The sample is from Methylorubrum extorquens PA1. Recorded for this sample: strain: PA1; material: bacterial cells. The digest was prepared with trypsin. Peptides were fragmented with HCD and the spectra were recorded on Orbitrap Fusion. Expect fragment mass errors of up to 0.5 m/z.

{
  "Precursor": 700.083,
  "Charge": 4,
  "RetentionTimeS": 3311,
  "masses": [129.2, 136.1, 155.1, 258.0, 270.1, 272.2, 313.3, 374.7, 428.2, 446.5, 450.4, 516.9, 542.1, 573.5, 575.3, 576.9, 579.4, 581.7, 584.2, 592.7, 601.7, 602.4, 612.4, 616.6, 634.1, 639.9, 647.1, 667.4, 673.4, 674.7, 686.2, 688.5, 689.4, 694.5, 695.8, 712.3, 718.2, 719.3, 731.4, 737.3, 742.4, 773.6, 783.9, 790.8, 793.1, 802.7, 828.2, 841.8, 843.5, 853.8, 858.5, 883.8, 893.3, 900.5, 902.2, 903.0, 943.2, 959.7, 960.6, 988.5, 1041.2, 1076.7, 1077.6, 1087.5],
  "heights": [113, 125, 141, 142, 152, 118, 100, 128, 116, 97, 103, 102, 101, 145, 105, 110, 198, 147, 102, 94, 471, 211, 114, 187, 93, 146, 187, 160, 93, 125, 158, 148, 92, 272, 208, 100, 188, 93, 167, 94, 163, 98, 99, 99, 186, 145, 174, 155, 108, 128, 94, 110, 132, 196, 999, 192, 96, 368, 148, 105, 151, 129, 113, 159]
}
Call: GPDGTFAAYDPC(cam)ANEHRDHILALTR (99%)
Modifications: carbamidomethylation on C12; Elemental formula: C120H181N37O39S; Calculated monoisotopic mass: 2796.3038 Da; Explained intensity: 37%; Bonds covered: 11 of 24; Protein match: N5-carboxyaminoimidazole ribonucleotide synthase (purK, A0AAX3WKE8); Precursor neutral mass: 2796.303 Da; Residues whose order the peaks leave open: G1-P2, G4-T5, A13-E15, H16-I20, L21-R25
Matched peaks: y5 at 573.5; y10(2+) at 616.6; y13(2+) +ANE at 773.6; y14(2+) +C(cam) at 853.8; y15(2+) +P at 902.2; y15(3+) at 601.7; y16(2+) +D at 959.7; y17(2+) +Y at 1041.2; b2 +GP at 155.1; b3 +D at 270.1; b5 +GT at 428.2; b6 +F at 575.3; b15(2+) at 783.9; b16-18(2+) or y22(3+) at 843.5; y18(2+) or y9-18 at 1076.7; prec-18(4+) at 695.8; imm. Y at 136.1